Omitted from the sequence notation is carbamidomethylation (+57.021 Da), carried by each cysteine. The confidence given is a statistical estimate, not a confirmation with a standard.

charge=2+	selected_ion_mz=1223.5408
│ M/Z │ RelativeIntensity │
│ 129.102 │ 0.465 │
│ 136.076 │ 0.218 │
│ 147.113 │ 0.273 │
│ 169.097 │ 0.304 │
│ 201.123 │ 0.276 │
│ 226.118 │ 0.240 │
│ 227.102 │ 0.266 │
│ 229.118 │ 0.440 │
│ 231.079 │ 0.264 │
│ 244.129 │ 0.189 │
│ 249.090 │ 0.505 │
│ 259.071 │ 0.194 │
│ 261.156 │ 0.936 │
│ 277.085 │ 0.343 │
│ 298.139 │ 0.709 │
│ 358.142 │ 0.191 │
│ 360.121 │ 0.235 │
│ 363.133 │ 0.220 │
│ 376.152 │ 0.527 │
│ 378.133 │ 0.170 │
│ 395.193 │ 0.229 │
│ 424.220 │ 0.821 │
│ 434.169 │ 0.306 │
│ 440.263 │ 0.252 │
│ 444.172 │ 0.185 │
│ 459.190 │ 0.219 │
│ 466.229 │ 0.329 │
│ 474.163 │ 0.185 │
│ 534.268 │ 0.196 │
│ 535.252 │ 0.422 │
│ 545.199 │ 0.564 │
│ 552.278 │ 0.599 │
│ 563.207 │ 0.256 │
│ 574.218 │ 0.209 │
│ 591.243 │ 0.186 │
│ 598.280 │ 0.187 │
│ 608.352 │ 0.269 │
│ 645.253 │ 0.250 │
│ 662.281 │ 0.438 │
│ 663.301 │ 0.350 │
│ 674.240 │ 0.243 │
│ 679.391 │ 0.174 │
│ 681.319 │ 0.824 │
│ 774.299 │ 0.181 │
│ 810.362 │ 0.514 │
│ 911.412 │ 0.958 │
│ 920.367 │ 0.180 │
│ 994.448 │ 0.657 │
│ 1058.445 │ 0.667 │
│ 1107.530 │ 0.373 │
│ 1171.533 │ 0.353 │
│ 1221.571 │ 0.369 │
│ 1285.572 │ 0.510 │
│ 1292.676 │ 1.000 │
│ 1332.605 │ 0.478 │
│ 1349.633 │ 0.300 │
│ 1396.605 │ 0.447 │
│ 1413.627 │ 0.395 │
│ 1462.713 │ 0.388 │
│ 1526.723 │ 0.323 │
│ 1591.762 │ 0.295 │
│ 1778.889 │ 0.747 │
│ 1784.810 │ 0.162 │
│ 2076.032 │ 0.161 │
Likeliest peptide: VEM(+15.99)TNAEEIQNLM(+15.99)TEEQYNK (very high, 99%)
Formula: C100H160N26O41S2 | Monoisotopic mass: 2445.0676 Da | Neutral mass: 2445.067 Da
Peak assignments: {"y1": 147.113, "y2": 261.156, "y3": 424.220, "y4": 552.278, "y5": 681.319, "y6": 810.362, "y7": 911.412, "y8": 1058.445, "y9": 1171.533, "y10": 1285.572, "y11": 1413.627, "y12": 1526.723, "y14": 1784.810, "b2": 229.118, "b3": 376.152, "b5": 591.243, "b6": 662.281, "b8": 920.367, "y1-H2O": 129.102, "y2-NH3": 244.129, "y4-H2O": 534.268, "y4-NH3": 535.252, "y8-CH4SO": 994.448, "y9-CH4SO": 1107.530, "y10-CH4SO": 1221.571, "y11-CH4SO": 1349.633, "y11-NH3": 1396.605, "y12-CH4SO": 1462.713, "y13-CH4SO": 1591.762, "b3-H2O": 358.142, "b4-H2O": 459.190, "b5-NH3": 574.218, "b6-CH4SO": 598.280, "b6-NH3": 645.253, "b7-NH3": 774.299, "a2": 201.123, "internal M(+15.99)T-H2O": 231.079, "internal M(+15.99)T": 249.090, "internal EM(+15.99)": 277.085, "internal EM(+15.99)T-H2O": 360.121, "internal M(+15.99)TN": 363.133, "internal EM(+15.99)T": 378.133, "internal M(+15.99)TNA": 434.169, "internal NAEE": 444.172, "Y immonium": 136.076}

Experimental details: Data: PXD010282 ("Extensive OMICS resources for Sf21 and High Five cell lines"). Species listed for the study: Spodoptera frugiperda and Trichoplusia ni. Conditions of this sample: strain: Sf21; material: cells; extract: tryptic peptides, high pH reversed-phase prefractionated; method: MaxQuant Andromeda peak list, HCD FTMS. Protein digestion was performed with trypsin. Note that fragments of known charge are reported as if singly charged.